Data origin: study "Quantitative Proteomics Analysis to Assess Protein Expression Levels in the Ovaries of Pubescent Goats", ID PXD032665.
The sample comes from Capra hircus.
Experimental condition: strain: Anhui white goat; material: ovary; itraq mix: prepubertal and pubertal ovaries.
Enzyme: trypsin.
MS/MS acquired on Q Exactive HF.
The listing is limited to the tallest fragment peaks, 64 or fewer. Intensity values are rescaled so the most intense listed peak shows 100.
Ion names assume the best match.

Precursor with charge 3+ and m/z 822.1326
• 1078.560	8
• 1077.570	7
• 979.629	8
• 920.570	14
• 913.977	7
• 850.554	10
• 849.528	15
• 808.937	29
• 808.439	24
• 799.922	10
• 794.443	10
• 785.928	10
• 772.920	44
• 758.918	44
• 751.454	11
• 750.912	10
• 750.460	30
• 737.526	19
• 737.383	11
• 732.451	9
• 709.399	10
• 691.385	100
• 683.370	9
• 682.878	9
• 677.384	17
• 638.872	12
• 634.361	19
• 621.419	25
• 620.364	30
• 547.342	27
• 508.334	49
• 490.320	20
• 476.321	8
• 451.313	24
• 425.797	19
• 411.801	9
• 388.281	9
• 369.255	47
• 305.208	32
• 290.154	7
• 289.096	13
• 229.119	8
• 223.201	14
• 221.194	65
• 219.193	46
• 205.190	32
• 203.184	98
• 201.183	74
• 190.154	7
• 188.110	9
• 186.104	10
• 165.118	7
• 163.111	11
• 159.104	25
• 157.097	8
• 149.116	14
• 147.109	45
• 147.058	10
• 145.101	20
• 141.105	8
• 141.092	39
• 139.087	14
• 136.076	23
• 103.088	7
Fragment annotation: {"691.385": "b6^2+", "508.334": "y2", "369.255": "b1^2+", "772.920": "b7^2+", "305.208": "whole tag", "750.460": "y4", "808.937": "b8^2+ 13C", "547.342": "b4^2+", "621.419": "y3", "451.313": "y1", "808.439": "b8^2+", "136.076": "immonium Y", "490.320": "b3^2+", "634.361": "b5^2+", "425.797": "b2^2+", "849.528": "y5", "920.570": "y6", "799.922": "b8-NH3^2+", "682.878": "b6-NH3^2+", "732.451": "y4-H2O", "979.629": "b3", "913.977": "b10-NH3^2+"}
First choice: (+304.21)-K(+304.21)LENC(+71.04)NYAVELGK(+304.21)
ID confidence: probable
Alternative assignments: (+304.21)-K(+304.21)IENC(+71.04)NYAVELGK(+304.21) - unlikely
Intensity explained: 41%
Cleavages seen: 12 of 12